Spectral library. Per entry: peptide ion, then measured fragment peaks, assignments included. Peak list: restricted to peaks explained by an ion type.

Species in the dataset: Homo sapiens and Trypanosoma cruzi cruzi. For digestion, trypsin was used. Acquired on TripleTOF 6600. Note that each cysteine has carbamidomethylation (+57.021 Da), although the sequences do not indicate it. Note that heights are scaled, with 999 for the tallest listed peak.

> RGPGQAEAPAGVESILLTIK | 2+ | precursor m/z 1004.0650
147.113 153 y1+
260.196 187 y2+
361.246 397 y3+
474.326 155 y4+
587.416 243 y5+
654.318 456 b14++
696.348 335 b7+
701.859 241 b15-H2O++
702.363 581 b15-NH3++
767.390 999 b8+
935.480 420 b10+
992.508 368 b11+
995.563 432 parent-NH3++
1091.567 205 b12+
1220.615 667 b13+
1289.620 338 b14-H2O+
1307.645 245 b14+
1420.717 241 b15+
1729.917 496 b18-H2O+
Match confidence: confident, 99%

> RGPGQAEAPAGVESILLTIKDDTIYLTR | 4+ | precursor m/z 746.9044
136.076 184 immonium Y
284.151 110 b6++
368.211 110 b4+
496.264 332 b5+
546.287 220 b12++
552.305 184 y4+
567.302 330 b6+
696.346 597 b7+
739.390 515 a8+
767.386 999 b8+
881.466 233 y7+
883.000 164 y15++
938.524 147 y16-H2O++
992.481 454 b11+
996.500 367 y8+
1124.597 367 y9+
1237.676 367 y10+
1290.620 110 b14-NH3+
1338.733 513 y11+
1451.823 354 y12+
1894.048 237 y16+
2050.124 431 y18+
2218.233 220 y20+
Match confidence: confident, 99%